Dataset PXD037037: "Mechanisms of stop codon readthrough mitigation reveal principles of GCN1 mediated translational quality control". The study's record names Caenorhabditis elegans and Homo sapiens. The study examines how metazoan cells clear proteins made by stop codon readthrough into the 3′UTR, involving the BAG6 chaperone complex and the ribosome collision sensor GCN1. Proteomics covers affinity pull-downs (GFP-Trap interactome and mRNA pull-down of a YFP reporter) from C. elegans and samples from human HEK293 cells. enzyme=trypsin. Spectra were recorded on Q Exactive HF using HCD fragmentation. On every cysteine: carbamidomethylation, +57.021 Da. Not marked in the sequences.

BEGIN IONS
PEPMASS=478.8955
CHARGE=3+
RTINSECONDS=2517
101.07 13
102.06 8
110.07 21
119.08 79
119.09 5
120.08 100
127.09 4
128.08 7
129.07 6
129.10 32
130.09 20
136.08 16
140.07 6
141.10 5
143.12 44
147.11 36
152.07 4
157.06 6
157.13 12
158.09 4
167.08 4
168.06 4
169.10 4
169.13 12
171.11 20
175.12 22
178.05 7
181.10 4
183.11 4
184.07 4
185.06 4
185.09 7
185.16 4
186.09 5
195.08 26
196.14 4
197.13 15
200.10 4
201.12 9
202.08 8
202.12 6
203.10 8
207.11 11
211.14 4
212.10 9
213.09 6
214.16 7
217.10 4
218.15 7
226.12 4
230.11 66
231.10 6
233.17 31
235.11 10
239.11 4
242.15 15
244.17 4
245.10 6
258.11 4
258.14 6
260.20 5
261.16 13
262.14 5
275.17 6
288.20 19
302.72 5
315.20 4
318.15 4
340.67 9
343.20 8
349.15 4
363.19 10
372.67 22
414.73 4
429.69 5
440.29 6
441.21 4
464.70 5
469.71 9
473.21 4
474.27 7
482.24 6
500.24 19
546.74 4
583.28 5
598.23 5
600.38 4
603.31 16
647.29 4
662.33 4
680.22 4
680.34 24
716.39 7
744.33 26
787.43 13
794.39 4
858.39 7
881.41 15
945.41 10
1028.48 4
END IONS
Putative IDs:
#1 TQIFSNPM[+15.9949]HTDK | near certain
Elemental formula: C61H95N17O21S; Mass error: +2.6 ppm; Intensity explained: 45%; Cleavages seen: 10 of 11; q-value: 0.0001
Peak identities: 101.07 = immonium Q; 110.07 = immonium H; 120.08 = immonium F; 129.10 = y1-H2O; 130.09 = y1-NH3; 147.11 = y1; 202.12 = a2; 212.10 = b2-H2O; 213.09 = b2-NH3; 230.11 = b2; 262.14 = y2; 315.20 = a3; 340.67 = y6-CH4SO²⁺; 343.20 = b3; 349.15 = int. FSN; 363.19 = y3; 372.67 = y6²⁺; 429.69 = y7²⁺; 441.21 = y8-CH4SO²⁺; 464.70 = y8-NH3²⁺; 473.21 = y8²⁺; 482.24 = y4-H2O; 500.24 = y4; 546.74 = y9²⁺; 583.28 = y5-CH4SO; 598.23 = int. PM[+15.9949]HTD; 647.29 = y5; 680.34 = y6-CH4SO; 744.33 = y6; 858.39 = y7; 881.41 = y8-CH4SO; 945.41 = y8; 1028.48 = y9-CH4SO